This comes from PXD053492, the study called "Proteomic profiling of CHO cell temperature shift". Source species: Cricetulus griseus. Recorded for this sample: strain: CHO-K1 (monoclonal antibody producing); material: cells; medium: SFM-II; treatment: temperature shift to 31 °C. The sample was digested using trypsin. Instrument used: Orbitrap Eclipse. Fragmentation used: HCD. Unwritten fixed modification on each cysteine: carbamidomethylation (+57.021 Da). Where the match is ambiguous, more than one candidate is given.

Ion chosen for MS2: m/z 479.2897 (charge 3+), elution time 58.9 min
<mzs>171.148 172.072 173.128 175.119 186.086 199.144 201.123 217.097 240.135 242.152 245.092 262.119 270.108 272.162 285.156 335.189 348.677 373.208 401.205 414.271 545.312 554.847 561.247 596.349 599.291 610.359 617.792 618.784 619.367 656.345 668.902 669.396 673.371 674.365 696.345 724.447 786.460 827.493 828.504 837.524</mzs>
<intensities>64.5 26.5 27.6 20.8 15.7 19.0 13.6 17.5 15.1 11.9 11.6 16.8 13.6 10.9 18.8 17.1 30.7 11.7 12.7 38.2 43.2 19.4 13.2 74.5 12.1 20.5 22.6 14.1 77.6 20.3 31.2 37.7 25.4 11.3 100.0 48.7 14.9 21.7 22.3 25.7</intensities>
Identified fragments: a2 at 171.15; y1 at 175.12; b2 at 199.14; internal SAL at 272.16; internal ESAL at 401.21; y10++ at 554.85; y5 at 596.35; y11-H2O++ at 610.36; y11++ at 619.37; y12++ at 668.90; y6 at 724.45; y7 at 837.52
Putative IDs:
1) VVESALIKPINPR (near certain, 99%)
Mods: none | Matched intensity: 40% | Bond coverage: 7 of 12 | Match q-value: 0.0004 | Neutral mass: 1434.847 Da